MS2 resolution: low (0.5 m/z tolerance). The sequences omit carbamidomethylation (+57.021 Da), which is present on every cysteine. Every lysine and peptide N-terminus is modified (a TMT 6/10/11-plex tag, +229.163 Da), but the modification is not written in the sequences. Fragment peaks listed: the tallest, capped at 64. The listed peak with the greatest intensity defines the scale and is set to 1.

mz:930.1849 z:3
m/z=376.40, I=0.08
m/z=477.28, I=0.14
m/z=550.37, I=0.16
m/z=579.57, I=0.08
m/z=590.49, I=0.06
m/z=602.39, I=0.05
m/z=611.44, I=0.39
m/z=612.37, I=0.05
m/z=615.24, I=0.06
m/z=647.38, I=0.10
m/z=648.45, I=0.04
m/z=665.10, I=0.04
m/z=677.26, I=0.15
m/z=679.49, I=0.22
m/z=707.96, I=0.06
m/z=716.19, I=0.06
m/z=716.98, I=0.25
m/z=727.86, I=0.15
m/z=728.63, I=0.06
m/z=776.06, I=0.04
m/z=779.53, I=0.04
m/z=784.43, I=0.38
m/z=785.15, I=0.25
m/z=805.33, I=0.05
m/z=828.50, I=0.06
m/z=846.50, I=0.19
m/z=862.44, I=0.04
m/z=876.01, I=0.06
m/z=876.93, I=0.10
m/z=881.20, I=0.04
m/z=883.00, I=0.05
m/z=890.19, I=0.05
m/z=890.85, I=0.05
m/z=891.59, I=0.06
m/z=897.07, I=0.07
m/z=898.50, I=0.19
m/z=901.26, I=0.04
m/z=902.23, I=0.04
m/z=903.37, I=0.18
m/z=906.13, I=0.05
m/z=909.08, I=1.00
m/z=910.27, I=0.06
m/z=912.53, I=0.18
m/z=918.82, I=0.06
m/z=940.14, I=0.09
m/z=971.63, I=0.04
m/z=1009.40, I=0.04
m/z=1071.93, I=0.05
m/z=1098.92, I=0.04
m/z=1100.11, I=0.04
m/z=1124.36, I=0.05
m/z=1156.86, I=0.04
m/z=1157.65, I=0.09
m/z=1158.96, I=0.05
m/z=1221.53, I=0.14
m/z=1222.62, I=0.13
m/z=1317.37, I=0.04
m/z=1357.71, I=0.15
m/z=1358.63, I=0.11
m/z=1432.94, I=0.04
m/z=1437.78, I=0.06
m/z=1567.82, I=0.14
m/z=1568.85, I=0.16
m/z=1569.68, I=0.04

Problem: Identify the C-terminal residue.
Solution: Lysine, written K.

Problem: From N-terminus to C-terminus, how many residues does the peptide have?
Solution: Length: 19 residues.

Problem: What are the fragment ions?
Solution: y(2) = 477.28 | b(6) 2+ = 550.37 | y(3) = 590.49 | y(9)-H2O 2+ = 602.39 | y(9) 2+ = 611.44 | y(4) = 647.38 | y(4) 13C = 648.45 | b(8) 2+ = 679.49 | b(9) 2+ = 727.86 | b(10) 2+ = 784.43 | y(6) = 862.44 | y(14) 2+ = 903.37 | y(7) = 1009.40 | b(16) 2+ = 1100.11 | y(9) = 1221.53 | y(9) 13C = 1222.62 | b(8) = 1357.71 | b(8) 13C = 1358.63 | b(9)-NH3 = 1437.78 | b(10) = 1567.82 | b(10) 13C = 1568.85

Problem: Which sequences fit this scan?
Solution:
- KLLNGDEEPLPDM[Oxidation]NTGITK - 0.99

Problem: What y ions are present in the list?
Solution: y2, y3, y4, y6, y7, y9 and y14.